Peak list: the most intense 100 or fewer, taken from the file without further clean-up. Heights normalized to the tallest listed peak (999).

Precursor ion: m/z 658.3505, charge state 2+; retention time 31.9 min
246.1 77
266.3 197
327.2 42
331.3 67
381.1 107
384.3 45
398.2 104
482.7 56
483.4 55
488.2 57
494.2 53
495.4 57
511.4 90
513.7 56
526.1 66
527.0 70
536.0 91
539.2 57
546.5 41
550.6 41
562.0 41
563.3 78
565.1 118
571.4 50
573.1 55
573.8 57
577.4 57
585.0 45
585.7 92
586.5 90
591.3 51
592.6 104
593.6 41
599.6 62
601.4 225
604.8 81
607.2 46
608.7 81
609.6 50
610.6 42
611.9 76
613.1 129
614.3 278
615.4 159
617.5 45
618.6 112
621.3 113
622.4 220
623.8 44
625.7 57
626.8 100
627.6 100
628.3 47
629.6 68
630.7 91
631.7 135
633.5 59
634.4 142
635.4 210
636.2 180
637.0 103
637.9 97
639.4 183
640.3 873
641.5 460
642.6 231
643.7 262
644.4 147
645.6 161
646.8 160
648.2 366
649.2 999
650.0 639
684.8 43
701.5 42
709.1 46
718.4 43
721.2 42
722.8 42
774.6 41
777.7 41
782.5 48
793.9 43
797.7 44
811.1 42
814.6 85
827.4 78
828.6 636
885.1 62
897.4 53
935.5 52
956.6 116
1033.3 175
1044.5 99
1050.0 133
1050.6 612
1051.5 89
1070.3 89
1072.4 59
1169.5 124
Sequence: NMNK(+6)PC(cam)ALDLK(+6)
How sure: confident
Modified residues: a heavy SILAC label on K4, carbamidomethylation on C6 and a heavy SILAC label on K11 | Chemical formula: C42[13C]12H94N16O17S2 | Monoisotopic mass: 1314.6827 Da | Matched intensity: 20% | Bond coverage: 6 of 10 | From protein: Inositol hexakisphosphate kinase 1 (KCS1, Q12494) | Location: 768-778 | Species: Saccharomyces cerevisiae | Stretches of unproven order: K4-P5, C6-L8, L10-K11
Fragment matches: [(246.1, "b2"), (266.3, "y2"), (381.1, "y3"), (536.0, "y9++"), (591.3, "b5"), (601.4, "y10++"), (649.2, "prec-H2O++"), (935.5, "b8"), (956.6, "y8"), (1050.6, "b9"), (1051.5, "b9 isotope")]

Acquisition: Species sampled: Saccharomyces cerevisiae. Sample conditions: run type: fraction series; material: daughter cells; time: one synchronized cell cycle from virgin G1 cells; fraction: 18. The protease here was trypsin. The measurements were made on LTQ Orbitrap. The fragment scans are low resolution (about ±0.5 m/z).